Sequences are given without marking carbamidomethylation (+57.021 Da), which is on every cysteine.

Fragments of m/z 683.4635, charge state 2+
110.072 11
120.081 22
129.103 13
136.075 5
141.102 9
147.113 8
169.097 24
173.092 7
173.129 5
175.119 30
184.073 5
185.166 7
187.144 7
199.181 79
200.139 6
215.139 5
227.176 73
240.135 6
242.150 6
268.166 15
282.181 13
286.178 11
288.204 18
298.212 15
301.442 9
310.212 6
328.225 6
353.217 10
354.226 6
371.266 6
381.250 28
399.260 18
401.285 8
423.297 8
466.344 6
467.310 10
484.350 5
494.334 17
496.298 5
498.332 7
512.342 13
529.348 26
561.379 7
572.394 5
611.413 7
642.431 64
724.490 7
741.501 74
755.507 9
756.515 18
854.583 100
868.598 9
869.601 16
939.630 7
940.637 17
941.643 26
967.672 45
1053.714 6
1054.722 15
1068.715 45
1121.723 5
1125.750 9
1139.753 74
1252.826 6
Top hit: LLATLLVLQLIR
Confidence in the match: 0.99
Not ruled out: n/a
Modified residues: none; Chemical formula: C65H120N16O15; Theoretical neutral mass: 1364.9119 Da; Intensity explained: 71%; Bonds covered: 11 of 11; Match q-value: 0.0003; Residues whose order the peaks leave open: none
Fragment matches: AT internal (173.092), y1 (175.119), TL-CO internal (187.144), a2 (199.181), TL internal (215.139), b2 (227.176), LQ internal (242.150), LAT-H2O internal (268.166), LAT internal (286.178), y2 (288.204), b3 (298.212), TLL-H2O internal (310.212), TLL internal (328.225), a4 (371.266), b4-H2O (381.250), b4 (399.260), y3 (401.285), a5 (484.350), b5-H2O (494.334), b5 (512.342), y4 (529.348), y10-H2O 2+ (561.379), y5 (642.431), b7 (724.490), y6 (741.501), y7 (854.583), y8 (967.672), y9 (1068.715), y10 (1139.753), y11 (1252.826)

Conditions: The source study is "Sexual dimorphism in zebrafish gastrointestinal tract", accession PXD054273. The sample comes from Danio rerio. Cleavage enzyme: trypsin. The instrument in this experiment was Q Exactive HF; ions were fragmented by HCD.